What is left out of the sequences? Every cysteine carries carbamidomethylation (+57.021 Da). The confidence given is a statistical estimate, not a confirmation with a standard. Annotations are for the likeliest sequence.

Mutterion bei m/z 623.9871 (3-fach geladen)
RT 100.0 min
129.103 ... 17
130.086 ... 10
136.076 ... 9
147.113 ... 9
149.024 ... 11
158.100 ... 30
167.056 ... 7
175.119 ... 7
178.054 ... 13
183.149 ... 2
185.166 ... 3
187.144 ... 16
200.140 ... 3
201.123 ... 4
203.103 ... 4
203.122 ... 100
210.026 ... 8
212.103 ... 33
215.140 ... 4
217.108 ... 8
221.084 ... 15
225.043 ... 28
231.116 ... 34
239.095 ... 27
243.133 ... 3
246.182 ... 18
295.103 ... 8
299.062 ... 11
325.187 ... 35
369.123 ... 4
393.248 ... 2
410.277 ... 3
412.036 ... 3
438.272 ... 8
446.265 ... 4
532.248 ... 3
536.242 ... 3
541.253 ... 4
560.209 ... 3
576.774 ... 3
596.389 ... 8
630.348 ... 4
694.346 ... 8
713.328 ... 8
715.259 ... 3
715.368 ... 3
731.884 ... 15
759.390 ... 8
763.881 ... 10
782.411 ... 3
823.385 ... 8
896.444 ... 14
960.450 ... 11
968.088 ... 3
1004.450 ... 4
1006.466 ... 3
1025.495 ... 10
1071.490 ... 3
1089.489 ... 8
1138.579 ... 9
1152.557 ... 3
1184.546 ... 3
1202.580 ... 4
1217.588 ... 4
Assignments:
y1 +K 147.113
y2 +V 246.182
y4 +AE 446.265
y6 +TM[Oxidation] 694.346
y7 +E 823.385
y8 +H 960.450
y9 +E 1089.489
y10 +L 1202.580
y13++ +PNL 763.881
b2 +MV 231.116
y1-H2O 129.103
y1-NH3 130.086
y6-CH4SO 630.348
y7-CH4SO 759.390
y8-CH4SO 896.444
y9-CH4SO 1025.495
y9-H2O++ 536.242
y10-CH4SO 1138.579
y13-CH4SO++ 731.884
a2 203.122
internal LPN 325.187
internal LPNL 438.272
Rank 1: MVLPNLLEHETM[Oxidation]AEVK, 99%
PTMs: oxidation on M12
Chemical formula: C81H136N20O26S2
Theoretical neutral mass: 1868.9376 Da
Precursor error: +1.0 ppm
Backbone bonds with an ion: 10 of 15
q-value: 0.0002
Protein: Secreted frizzled-related protein 1 (SFRP1, Q8N474)
Organism: Homo sapiens
Neutral mass: 1868.939 Da
Residues whose order the peaks leave open: M1-V2, P4-L6, T11-M12, A13-E14

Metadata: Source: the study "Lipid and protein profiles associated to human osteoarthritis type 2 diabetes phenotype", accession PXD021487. Source species: Homo sapiens. Experimental condition: material: cartilage; clinical group: osteoarthritis. Protease used: trypsin. MS/MS on Q Exactive, fragmentation by HCD.